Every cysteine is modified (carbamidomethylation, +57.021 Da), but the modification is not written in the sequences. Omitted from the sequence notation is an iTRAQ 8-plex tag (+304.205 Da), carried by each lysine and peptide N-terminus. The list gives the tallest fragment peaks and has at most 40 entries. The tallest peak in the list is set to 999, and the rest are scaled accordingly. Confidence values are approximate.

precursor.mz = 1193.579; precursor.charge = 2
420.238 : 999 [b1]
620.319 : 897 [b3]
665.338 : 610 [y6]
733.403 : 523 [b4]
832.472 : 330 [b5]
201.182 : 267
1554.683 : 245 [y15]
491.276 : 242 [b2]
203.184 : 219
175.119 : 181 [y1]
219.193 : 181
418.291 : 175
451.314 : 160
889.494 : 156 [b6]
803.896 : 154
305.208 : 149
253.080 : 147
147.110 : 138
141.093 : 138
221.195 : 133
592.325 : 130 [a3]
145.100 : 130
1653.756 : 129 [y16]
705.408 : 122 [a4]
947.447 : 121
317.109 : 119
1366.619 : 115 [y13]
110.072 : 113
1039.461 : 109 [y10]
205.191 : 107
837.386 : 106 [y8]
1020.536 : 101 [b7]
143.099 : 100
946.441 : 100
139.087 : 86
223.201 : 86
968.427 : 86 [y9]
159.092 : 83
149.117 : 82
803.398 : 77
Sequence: DAEIVGMAQQAMGDSQFGAR
Confidence: 99%
Competing matches: n/a
Modifications: only the fixed ones | Elemental formula: C92[13C]7H160N29[15N]O34S2 | Monoisotopic mass: 2385.1360 Da | Source protein: Putative myosin heavy chain, non-muscle-like (C7M84_023302, A0A3R7MQU7) | Protein's organism: Penaeus vannamei | Neutral mass: 2385.143 Da | Order not shown by the fragments: A8-Q10, G13-D14, S15-A19

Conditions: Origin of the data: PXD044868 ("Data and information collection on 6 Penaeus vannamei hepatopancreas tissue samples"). The sample was taken from Penaeus vannamei. Recorded for this sample: material: hepatopancreas; treatment: white spot syndrome virus infection; time: 12 h post infection. Protein cleavage by trypsin. Mass spectrometer used: Q Exactive HF.